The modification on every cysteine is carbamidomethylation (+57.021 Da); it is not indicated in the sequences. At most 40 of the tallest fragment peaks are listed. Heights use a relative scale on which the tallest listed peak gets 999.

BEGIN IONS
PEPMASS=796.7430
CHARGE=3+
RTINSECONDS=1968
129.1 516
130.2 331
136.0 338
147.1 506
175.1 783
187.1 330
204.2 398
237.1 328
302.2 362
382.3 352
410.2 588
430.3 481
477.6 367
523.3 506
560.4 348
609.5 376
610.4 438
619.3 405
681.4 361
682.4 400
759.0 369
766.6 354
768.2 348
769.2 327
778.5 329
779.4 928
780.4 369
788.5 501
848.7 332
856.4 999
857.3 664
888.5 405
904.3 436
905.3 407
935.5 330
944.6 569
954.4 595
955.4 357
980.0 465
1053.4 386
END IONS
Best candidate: N(+0.98)ILDRQDPPSVVVTSHQAPGEK
Confidence: low
Alternative assignments: NILDRQ(+0.98)DPPSVVVTSHQAPGEK - low
From protein: Zinc-alpha-2-glycoprotein (AZGP1, P25311) | Location: 199-220 | Organism: Homo sapiens
Fragment matches, assuming the first:
mz,ion
147.1,y1 +K
430.3,y4 +PGE
954.4,y9
1053.4,y10 +V
888.5,y17^2+
856.4,b7
619.3,b11^2+
944.6,b17^2+
980.0,b18^2+ +A
129.1,y1-18
857.3,b7 iso1
955.4,y9 iso1

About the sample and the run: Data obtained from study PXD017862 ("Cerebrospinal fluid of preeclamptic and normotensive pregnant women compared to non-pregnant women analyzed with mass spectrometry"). Organism(s): Homo sapiens. The study asks whether pregnancy-related proteins in cerebrospinal fluid are associated with preeclampsia. CSF collected at spinal anesthesia from preeclamptic women, normotensive pregnant women and non-pregnant women was compared by label-free proteomics. Recorded for this sample: material: cerebrospinal fluid; clinical group: non-pregnant. Proteins were cut into peptides with trypsin. Instrument = Orbitrap Fusion Lumos; fragmentation = HCD. MS2 resolution: low (0.5 m/z tolerance).